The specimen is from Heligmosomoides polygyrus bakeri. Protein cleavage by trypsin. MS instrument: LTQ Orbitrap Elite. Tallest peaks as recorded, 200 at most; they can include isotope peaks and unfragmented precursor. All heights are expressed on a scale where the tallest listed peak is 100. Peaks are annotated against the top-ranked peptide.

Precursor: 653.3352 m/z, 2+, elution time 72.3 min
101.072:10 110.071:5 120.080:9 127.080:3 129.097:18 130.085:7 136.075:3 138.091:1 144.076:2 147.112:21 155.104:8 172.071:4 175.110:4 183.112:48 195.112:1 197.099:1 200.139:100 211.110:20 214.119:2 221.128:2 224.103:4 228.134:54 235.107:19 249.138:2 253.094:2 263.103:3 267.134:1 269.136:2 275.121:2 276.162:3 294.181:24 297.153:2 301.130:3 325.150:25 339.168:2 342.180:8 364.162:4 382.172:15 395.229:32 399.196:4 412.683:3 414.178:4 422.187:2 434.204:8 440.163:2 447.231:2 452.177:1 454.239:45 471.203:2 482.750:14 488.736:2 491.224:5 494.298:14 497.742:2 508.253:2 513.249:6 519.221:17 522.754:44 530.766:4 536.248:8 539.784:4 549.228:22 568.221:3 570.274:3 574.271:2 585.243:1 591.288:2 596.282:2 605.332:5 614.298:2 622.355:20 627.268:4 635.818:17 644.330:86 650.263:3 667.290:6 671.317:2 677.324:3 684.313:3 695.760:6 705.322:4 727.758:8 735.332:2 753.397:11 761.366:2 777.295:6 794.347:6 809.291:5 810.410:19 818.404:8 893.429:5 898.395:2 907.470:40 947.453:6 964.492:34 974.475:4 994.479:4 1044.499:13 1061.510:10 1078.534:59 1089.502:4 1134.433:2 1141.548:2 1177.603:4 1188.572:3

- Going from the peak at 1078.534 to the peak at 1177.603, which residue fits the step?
  The observed gap, 99.069, agrees with the residue mass of valine (V), 99.068.

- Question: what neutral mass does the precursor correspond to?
  In daltons, 1304.656, from (m/z − 1.00728) × 2.

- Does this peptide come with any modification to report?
  Modifications to report: none.

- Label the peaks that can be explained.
  y1 +K 147.112
y2 +F 294.181
y3 +T 395.229
y4 +V 494.298
y5 +Q 622.355
y6 +M 753.397
y7 +G 810.410
y8 +P 907.470
y8²⁺ 454.239
y9 +G 964.492
y9²⁺ 482.750
y10 +N 1078.534
y11 +V 1177.603
b2 +QV 228.134
b3 +N 342.180
b4 +G 399.196
b7 +PGM 684.313
y1-NH3 130.085
y5-NH3 605.332
y10-NH3 1061.510
y10-H2O²⁺ 530.766
b2-NH3 211.110
b3-NH3 325.150
b4-NH3 382.172
b6-NH3 536.248
b7-NH3 667.290
b9-H2O 893.429
b10-H2O 994.479
b11-H2O 1141.548
a1 101.072
a2 200.139
precursor-H2O²⁺ 644.330
internal-NG-CO 144.076
internal-NG 172.071
internal-VN 214.119
internal-PGMQ 414.178
internal-PGMQV 513.249
internal-PGMQVT 614.298
imm(F) 120.080

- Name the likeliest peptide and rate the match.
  {"QVNGPGMQVTFK": "99%"}

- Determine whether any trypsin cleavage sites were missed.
  No missed sites.

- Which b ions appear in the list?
  b2, b3, b4 and b7.

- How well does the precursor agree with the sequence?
  Calculation gives m/z 653.3346, hence an error of +0.9 ppm.

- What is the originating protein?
  Venom allergen/ancylostoma secreted protein-like 1 isoform 1 (G4XWW3), residues 386 to 397 (not unique: other genes encoding it, 1).